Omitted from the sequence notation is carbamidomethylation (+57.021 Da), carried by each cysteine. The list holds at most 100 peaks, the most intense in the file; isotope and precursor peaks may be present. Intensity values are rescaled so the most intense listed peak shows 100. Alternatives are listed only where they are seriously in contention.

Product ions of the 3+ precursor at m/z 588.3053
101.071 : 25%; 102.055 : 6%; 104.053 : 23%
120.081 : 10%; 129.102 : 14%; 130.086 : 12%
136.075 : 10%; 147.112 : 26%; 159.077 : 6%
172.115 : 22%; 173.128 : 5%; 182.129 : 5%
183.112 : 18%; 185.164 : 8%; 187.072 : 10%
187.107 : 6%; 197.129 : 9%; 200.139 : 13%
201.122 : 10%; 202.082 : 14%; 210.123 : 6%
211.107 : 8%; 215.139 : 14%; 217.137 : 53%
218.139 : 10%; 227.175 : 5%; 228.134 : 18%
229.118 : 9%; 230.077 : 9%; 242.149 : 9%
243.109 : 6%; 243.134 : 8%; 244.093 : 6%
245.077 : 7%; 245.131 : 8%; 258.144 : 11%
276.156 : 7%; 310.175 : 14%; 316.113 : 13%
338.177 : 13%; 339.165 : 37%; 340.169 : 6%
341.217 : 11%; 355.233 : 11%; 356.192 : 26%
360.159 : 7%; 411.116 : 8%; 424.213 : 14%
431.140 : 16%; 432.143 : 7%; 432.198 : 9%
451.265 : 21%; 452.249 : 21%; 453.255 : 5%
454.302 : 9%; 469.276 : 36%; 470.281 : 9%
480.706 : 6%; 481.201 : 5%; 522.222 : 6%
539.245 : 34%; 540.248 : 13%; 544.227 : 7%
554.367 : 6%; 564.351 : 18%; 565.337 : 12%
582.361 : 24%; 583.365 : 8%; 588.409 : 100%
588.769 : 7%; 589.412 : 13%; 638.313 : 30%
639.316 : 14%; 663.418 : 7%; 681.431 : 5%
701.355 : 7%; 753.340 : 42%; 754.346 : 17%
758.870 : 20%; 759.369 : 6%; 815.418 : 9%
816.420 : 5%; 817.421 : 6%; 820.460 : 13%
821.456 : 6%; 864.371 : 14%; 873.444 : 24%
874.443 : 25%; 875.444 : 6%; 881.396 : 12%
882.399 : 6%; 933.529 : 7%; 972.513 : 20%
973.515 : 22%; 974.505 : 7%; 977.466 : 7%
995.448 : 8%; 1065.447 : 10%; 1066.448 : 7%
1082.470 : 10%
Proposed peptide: QVQLLVSNQDVDNYK
Confidence: 99%
Also possible: none
Formula: C76H123N21O27; Monoisotopic mass: 1761.8897 Da; Precursor error: +2.5 ppm; Intensity explained: 51%; Backbone bonds with an ion: 12 of 14; Source protein: Inositol 1,4,5-trisphosphate-gated calcium channel ITPR2 (ITPR2, Q14571); Neutral mass: 1761.894 Da; Residues the ladder does not order: Q1-V2, D12-N13
Identified fragments:
753.340: y6
339.165: b3-NH3
469.276: b4
539.245: y4
638.313: y5
356.192: b3
147.112: y1
101.071: a1
582.361: b5
451.265: b4-H2O
452.249: b4-NH3
564.351: b5-H2O
228.134: b2
754.346: y6 13C
202.082: internal SN
129.102: y1-H2O
310.175: y2
864.371: y7-NH3
639.316: y5 13C
200.139: a2
540.248: y4 13C
881.396: y7
130.086: y1-NH3
565.337: b5-NH3
355.233: internal QLL
341.217: internal VQL
1065.447: y9-NH3
1082.470: y9
136.075: imm(Y)
432.198: y7-H2O^2
230.077: internal DN
454.302: internal VQLL
470.281: b4 13C
242.149: internal QL
211.107: b2-NH3
995.448: y8
583.365: b5 13C
663.418: b6-H2O
1066.448: y9-NH3 13C
522.222: y4-NH3
187.107: internal VS
554.367: a5
243.109: internal NQ
210.123: b2-H2O
244.093: internal QD
340.169: b3-NH3 13C
882.399: y7 13C
681.431: b6
453.255: b4-NH3 13C
227.175: internal LL

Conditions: The sample was taken from Homo sapiens. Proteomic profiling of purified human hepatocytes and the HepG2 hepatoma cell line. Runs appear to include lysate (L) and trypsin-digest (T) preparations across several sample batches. Conditions of this sample: method: Q Exactive, LC-MS/MS. The sample was digested using trypsin. The fragments were produced by HCD.